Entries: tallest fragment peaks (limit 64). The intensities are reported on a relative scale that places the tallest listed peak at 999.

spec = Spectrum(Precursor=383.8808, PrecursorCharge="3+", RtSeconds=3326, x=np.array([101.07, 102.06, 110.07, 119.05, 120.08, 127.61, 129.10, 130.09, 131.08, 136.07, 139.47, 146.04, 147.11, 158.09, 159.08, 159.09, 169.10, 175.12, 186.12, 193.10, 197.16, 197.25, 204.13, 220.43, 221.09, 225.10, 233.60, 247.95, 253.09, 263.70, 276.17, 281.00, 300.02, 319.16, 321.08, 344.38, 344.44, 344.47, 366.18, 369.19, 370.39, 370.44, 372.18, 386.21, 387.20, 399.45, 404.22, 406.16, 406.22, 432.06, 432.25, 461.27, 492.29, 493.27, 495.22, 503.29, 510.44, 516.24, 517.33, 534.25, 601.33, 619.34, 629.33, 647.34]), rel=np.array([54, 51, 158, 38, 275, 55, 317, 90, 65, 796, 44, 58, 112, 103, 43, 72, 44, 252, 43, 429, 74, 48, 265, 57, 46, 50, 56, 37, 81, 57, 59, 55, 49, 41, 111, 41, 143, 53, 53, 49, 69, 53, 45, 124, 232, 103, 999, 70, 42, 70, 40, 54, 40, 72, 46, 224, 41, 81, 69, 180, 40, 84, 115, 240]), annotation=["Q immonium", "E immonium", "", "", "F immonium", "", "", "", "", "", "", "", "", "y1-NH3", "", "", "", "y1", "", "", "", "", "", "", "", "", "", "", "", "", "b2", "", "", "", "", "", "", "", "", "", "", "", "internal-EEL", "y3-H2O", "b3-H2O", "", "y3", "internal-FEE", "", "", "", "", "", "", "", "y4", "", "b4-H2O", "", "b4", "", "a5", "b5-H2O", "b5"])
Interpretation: KFEELVQTR, 0.99
Modified residues: none
Calculated monoisotopic mass: 1148.6190 Da
Intensity explained: 42%
Backbone bonds with an ion: 5 of 8
Source protein: Chaperone protein DnaK (dnaK, P0A6Z0)
Neutral mass: 1148.621 Da
Order not shown by the fragments: K1-F2, Q7-T8

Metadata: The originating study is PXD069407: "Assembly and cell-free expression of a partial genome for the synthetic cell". Sample conditions: material: cell-free expression reaction (PURE system); time: 16 h at 37 °C; extract: tryptic digest. Digested with trypsin. The instrument was Q Exactive.